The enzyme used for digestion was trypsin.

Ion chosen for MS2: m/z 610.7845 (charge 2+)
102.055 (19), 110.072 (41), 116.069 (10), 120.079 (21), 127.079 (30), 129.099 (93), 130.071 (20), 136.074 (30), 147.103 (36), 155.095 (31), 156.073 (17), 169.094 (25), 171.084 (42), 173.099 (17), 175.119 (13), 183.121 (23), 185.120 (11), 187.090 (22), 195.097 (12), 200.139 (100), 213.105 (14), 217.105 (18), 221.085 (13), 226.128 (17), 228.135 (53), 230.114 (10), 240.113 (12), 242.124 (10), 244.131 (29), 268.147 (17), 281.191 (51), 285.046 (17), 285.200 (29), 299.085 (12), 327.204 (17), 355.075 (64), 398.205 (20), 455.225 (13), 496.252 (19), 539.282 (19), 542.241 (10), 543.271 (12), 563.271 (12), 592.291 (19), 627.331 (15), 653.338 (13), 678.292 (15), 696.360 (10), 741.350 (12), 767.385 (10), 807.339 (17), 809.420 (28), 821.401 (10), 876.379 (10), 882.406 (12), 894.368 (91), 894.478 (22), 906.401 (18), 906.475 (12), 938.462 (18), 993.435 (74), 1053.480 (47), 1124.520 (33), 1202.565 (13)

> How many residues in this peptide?
It has 11 residues.

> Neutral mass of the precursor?
(m/z − 1.00728) × 2 = 1219.554 Da.

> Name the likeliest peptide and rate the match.
NLVSEDDEATK
Estimated probability: 99%

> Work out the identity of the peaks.
102.055 = Imm-E, 200.139 = a(2)+, 228.135 = b(2)+, 327.204 = b(3)+, 543.271 = b(5)+, 563.271 = y(5)+, 678.292 = y(6)+, 807.339 = y(7)+, 894.368 = y(8)+, 993.435 = y(9)+

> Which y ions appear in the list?
y5, y6, y7, y8 and y9.

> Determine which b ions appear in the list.
b2, b3 and b5.

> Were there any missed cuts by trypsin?
It has none.